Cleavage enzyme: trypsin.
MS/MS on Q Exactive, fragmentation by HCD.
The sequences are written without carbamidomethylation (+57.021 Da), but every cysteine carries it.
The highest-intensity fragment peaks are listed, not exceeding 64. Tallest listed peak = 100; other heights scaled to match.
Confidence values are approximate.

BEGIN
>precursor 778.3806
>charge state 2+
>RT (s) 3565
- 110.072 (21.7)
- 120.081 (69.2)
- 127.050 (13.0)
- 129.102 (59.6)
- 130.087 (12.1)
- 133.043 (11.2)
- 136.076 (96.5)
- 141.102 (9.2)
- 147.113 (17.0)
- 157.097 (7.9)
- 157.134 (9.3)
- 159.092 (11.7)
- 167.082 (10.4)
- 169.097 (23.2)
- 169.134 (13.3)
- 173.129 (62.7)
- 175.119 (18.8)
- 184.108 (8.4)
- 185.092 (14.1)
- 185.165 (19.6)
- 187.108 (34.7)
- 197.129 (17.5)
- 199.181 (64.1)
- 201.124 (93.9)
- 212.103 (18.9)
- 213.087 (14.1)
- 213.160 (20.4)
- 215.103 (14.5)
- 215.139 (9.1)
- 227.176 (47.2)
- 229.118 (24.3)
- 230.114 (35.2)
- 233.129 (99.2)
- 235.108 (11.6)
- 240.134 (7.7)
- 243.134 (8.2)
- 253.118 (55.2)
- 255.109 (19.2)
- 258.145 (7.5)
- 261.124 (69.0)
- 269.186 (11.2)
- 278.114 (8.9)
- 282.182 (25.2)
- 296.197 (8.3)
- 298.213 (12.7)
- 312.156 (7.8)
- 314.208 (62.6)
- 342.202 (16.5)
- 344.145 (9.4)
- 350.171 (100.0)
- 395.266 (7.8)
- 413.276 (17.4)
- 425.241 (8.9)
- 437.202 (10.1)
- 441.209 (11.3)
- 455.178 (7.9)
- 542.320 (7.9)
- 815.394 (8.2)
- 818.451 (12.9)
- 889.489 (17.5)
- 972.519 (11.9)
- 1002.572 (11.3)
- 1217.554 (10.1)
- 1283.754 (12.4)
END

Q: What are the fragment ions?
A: {"y2": 253.118, "y3": 350.171, "y4": 437.202, "b2": 201.124, "b3": 314.208, "b4": 413.276, "b5": 542.320, "y2-H2O": 235.108, "b3-H2O": 296.197, "b4-H2O": 395.266, "a2": 173.129, "internal LVE": 342.202, "internal LDD": 344.145, "imm. F": 120.081, "imm. Y": 136.076}

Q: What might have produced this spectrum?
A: SILVELDDFSSPYA, 99%